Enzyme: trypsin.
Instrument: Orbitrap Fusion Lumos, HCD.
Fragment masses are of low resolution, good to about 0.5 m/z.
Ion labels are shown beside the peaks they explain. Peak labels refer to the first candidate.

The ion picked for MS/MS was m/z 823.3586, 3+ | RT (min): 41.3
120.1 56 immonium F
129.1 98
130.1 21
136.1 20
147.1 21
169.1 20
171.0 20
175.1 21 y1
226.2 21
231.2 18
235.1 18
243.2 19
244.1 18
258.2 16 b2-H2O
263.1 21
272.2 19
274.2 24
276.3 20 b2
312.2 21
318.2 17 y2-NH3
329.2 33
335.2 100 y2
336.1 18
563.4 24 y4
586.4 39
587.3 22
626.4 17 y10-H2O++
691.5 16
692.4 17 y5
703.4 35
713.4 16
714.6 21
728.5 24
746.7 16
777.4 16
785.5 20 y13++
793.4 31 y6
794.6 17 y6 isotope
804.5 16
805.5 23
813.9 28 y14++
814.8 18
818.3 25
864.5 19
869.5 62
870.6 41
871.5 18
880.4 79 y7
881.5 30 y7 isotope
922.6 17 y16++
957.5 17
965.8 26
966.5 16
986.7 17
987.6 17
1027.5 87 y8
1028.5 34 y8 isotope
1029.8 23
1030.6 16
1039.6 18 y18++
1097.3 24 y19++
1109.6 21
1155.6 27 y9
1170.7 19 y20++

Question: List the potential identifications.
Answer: KFDFSGC(cam)GGNENKFSTELDC(cam)R
Assignment confidence: 0.99
Alternative assignments: -

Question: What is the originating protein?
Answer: Uncharacterized protein (A0A913YQI2), residues 486 to 506.

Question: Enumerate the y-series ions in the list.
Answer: y1, y2, y4, y5, y6, y7, y8, y9, y13, y14, y16, y18, y19 and y20.

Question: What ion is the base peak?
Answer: m/z 335.2 corresponds to y2, i.e. the last 2 residues (CR), charge 1+.